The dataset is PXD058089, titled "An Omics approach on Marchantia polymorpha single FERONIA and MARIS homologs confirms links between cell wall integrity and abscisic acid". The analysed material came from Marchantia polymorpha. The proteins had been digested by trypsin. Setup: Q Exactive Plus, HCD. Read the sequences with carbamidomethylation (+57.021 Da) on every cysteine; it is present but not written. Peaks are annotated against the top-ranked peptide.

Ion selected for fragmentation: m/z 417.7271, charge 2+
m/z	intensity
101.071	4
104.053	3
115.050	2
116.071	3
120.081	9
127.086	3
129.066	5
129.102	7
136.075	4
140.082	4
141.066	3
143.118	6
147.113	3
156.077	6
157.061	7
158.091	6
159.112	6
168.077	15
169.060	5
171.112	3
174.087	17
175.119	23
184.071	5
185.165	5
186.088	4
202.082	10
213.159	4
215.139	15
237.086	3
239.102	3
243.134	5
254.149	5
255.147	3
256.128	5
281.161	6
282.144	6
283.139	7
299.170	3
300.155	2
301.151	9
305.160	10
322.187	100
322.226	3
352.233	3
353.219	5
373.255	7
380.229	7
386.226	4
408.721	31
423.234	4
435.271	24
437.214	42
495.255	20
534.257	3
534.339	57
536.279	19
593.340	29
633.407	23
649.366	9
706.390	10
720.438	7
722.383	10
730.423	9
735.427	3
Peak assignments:
175.119 y1 +R
322.187 y2 +F
437.214 y3 +D
536.279 y4 +V
649.366 y5 +L
706.390 y6 +G
186.088 b2 +QG
299.170 b3 +L
305.160 y2-NH3
168.077 b2-H2O
169.060 b2-NH3
281.161 b3-H2O
282.144 b3-NH3
380.229 b4-H2O
495.255 b5-H2O
101.071 a1
158.091 a2
408.721 p-H2O++
143.118 internal-GL-CO
171.112 internal-GL
185.165 internal-LV-CO
213.159 internal-LV
120.081 immonium F
What it could be:
1. QGLVDFR	0.99
PTMs: none
Elemental formula: C37H59N11O11
Calculated mass: 833.4396 Da
Precursor error: +0.1 ppm
Share of listed intensity explained: 51%
Bond coverage: 6 of 6
Looks chimeric with: NSVVLFR, charge 2, m/z 417.75; its peaks: b2 202.082, b3 301.151, y3 435.271, y4 534.339, y5 633.407, y6 720.438